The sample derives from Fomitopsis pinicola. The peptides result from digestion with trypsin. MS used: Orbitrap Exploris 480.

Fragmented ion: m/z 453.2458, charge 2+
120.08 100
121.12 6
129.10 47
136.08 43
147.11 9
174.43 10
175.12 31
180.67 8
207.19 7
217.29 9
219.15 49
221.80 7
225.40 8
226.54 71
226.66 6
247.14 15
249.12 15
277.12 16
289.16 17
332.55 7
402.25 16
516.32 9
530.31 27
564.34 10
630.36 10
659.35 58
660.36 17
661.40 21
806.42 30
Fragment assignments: y1 (175.12) | y3 (289.16) | y4 (402.25) | y5 (530.31) | y6 (659.35) | y7 (806.42) | b2 (247.14) | a2 (219.15) | internal-FE-CO (249.12) | internal-FE (277.12) | immonium F (120.08)
First choice: VFEQLGGR - 0.99
Formula: C40H64N12O12; Calculated monoisotopic mass: 904.4767 Da; Precursor mass error: +0.4 ppm; Explained intensity: 55%; Observed mass: 904.477 Da